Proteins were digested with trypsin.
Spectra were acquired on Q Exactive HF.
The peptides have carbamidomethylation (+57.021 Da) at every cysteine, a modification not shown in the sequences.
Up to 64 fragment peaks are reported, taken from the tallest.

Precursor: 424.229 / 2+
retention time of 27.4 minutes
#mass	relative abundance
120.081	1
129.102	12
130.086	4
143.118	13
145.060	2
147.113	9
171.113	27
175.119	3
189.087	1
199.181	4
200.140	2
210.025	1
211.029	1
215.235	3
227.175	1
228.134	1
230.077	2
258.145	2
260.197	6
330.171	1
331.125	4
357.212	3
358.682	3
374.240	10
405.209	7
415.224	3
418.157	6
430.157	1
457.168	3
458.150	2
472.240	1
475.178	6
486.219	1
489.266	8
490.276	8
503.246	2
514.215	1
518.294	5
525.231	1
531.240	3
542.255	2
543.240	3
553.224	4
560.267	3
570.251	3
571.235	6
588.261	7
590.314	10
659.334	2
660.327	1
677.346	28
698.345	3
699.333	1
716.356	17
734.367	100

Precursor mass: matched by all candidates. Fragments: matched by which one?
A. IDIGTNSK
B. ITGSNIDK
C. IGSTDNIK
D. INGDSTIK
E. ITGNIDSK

Answer: C
For the b and y ions, the match counts are 2 for A, 3 for B, 10 for C, 5 for D and 2 for E.

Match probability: 99%
Fragment assignments: 147.113 y1, 260.197 y2, 374.240 y3, 489.266 y4, 590.314 y5, 677.346 y6, 734.367 y7, 171.113 b2, 258.145 b3, 588.261 b6, 129.102 y1-H2O, 130.086 y1-NH3, 357.212 y3-NH3, 472.240 y4-NH3, 659.334 y6-H2O, 330.171 y6-H2O²⁺, 716.356 y7-H2O, 358.682 y7-H2O²⁺, 570.251 b6-H2O, 571.235 b6-NH3, 143.118 a2, 560.267 a6, 415.224 parent-H2O²⁺, 145.060 int(GS), 189.087 int(ST), 200.140 int(NI-CO), 228.134 int(NI), 230.077 int(DN), 331.125 int(TDN), 418.157 int(STDN)